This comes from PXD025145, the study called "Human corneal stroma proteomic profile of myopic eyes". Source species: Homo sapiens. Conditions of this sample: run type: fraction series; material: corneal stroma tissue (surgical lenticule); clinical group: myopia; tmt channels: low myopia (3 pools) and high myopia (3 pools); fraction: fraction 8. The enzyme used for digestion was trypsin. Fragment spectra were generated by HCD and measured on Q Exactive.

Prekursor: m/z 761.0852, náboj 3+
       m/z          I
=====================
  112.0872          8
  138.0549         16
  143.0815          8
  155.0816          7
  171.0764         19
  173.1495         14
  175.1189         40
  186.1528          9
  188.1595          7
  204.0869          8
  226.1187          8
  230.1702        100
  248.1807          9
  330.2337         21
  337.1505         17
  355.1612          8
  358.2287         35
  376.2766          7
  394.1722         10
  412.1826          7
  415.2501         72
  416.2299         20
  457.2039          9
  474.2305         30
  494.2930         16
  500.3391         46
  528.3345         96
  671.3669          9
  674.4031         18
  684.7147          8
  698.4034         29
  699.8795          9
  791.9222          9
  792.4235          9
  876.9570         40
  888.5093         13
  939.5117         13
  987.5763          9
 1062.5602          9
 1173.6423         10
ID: not identified
Observed mass: 2280.234 Da